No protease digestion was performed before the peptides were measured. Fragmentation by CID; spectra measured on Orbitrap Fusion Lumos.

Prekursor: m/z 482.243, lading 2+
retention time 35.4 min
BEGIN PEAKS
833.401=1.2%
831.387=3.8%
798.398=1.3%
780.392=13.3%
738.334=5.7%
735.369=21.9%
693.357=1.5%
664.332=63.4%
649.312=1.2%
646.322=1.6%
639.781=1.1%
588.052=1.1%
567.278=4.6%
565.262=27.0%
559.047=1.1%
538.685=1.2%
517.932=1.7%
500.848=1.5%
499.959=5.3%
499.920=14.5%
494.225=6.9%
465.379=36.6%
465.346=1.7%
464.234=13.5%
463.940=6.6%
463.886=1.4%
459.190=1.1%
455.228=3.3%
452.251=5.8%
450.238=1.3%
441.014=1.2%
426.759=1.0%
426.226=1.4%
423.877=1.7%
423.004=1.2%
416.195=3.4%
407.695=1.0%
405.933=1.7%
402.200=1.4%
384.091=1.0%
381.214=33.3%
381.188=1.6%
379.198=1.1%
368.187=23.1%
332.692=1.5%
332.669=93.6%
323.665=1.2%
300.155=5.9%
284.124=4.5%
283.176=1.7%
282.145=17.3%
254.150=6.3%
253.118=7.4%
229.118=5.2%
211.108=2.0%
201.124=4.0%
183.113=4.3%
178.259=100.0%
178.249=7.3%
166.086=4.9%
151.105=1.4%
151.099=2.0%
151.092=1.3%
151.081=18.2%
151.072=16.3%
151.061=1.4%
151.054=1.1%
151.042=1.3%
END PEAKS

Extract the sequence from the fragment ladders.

The neutral mass is 962.471 Da for the 2+ precursor at m/z 482.243.

y ions: C-terminus first, starting mass water plus a proton (19.018):
y1 166.086: +147.068 = F
y2 253.118: +87.032 = S
y3 381.214: +128.096 = K
y4 452.251: +71.037 = A
y5 567.278: +115.027 = D
y6 664.332: +97.054 = P
y7 735.369: +71.037 = A
Interval from the last y ion to the full peptide (MH+): 228.11 = possibly D + L/I, or E + V, or M + P

With a proton (1.007) as the starting point, the b ladder from the N-terminus reads:
b2 229.118: +228.111 = possibly D + L/I, or E + V, or M + P
b3 300.155: +71.037 = A
b 798.398: +498.243 = a gap that this step does not resolve
Whole peptide (MH+, less water) minus the last b ion: 147.07 = F

Combined: {228.111}APDAKSF. These steps give only the mass of each gap.

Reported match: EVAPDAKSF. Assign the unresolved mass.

Gap 228.111 -> EV (228.111)
Its calculated mass is 962.471 Da, and the precursor gives 962.471.

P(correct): 99%
What each peak is: y1 166.086, y2 253.118, y3 381.214, y4 452.251, y5 567.278, y6 664.332, y6++ 332.669, y7 735.369, y7++ 368.187, b2 229.118, b3 300.155, b8 798.398, y6-H2O 646.322, y6-H2O++ 323.665, b2-H2O 211.108, b3-H2O 282.145, b4-H2O 379.198, b5-H2O 494.225, b6-H2O 565.262, b7-H2O 693.357, b8-H2O 780.392, a2 201.124, internal-APD 284.124, internal-DAKS 402.200